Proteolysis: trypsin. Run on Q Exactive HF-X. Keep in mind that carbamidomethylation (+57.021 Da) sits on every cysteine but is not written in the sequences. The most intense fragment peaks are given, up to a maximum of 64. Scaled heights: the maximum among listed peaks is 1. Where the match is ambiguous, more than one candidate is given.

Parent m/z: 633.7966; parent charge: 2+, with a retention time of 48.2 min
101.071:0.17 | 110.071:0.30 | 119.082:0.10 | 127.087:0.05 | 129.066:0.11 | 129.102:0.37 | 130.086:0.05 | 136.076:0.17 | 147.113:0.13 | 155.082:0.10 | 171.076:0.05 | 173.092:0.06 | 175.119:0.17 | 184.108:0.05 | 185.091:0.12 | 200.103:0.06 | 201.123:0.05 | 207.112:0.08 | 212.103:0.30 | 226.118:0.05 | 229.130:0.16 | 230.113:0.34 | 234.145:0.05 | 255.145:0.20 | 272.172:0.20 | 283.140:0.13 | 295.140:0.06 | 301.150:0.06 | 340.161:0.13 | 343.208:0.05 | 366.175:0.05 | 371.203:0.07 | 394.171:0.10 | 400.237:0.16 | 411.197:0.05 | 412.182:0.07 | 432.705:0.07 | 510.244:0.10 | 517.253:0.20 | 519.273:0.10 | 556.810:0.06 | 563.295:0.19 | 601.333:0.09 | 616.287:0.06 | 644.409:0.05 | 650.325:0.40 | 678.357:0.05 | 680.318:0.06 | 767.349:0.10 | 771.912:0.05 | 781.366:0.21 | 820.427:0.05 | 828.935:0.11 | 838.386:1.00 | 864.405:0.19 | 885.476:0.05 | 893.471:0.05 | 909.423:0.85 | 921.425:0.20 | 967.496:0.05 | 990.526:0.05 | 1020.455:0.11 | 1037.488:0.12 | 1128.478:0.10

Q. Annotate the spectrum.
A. 101.071 is a2; 129.066 is b2; 136.076 is immonium Y; 155.082 is int. AT-H2O; 173.092 is int. AT; 175.119 is y1; 200.103 is int. QA; 212.103 is b3-H2O; 226.118 is int. GAP; 230.113 is b3; 255.145 is y2-NH3; 272.172 is y2; 283.140 is int. ATQ-H2O; 301.150 is int. ATQ; 340.161 is b4-H2O; 343.208 is y3; 411.197 is b5-H2O; 412.182 is b5-NH3; 510.244 is y10-H2O²⁺; 563.295 is y5; 650.325 is y6; 781.366 is y7; 838.386 is y8; 909.423 is y9; 1020.455 is y10-NH3; 1037.488 is y10

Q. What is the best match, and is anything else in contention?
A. GATQAGMSYGAPR
How sure: 0.99
Also possible: none in contention

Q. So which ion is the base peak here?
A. The peak at m/z 838.386 is assigned to y8, which represents the last 8 residues (GMSYGAPR), charge 1+.